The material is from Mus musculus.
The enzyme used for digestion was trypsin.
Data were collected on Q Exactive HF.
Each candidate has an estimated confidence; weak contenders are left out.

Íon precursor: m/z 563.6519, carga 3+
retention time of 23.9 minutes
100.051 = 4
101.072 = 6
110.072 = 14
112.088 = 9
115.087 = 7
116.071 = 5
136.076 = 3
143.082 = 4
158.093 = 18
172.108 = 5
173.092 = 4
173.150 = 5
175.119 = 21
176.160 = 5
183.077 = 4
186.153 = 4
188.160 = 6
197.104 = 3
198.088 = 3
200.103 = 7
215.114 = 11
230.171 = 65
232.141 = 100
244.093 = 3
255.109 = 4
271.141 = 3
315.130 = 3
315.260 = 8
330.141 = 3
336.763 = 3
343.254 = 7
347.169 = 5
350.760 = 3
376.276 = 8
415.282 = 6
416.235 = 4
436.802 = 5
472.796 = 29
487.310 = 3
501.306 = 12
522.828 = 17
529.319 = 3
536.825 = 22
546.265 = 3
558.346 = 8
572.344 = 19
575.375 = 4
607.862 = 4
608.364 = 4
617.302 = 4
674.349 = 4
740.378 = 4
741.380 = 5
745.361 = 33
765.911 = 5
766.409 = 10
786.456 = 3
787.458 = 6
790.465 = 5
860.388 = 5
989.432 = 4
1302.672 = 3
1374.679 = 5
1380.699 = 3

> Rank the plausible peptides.
[+229.1629]-IK[+229.1629]EDGAAAQDGR, probability 99%

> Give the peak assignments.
{"y2": 232.141, "cleaved tag": 230.171, "y8": 745.361, "b4++": 472.796, "b6++": 536.825, "y1": 175.119, "b7++": 572.344, "y1-NH3": 158.093, "b5++": 501.306, "y2-NH3": 215.114, "Imm-R-NH3": 112.088, "a1": 315.260, "b1": 343.254, "AQ internal": 200.103, "AA-CO internal": 115.087, "Imm-Q": 101.072, "b3++": 415.282, "AQ-CO internal": 172.108, "y9": 860.388, "y3": 347.169, "b8++ isotope": 608.364, "b8++": 607.862, "y10": 989.432, "y6": 617.302, "AA internal": 143.082, "AQD internal": 315.130, "AAQ internal": 271.141, "y3-NH3": 330.141, "QD internal": 244.093, "K[+229.1629]E internal": 487.310, "y5": 546.265, "b2++": 350.760}

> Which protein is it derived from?
Synaptojanin-2-binding protein (Synj2bp, Q9D6K5), residues 47 to 58; the same sequence is also encoded elsewhere (other genes: 3).

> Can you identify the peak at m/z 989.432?
m/z 989.432, ion y10, the last 10 residues (EDGAAAQDGR), charge 1+.

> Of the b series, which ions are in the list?
b1, b2, b3, b4, b5, b6, b7 and b8.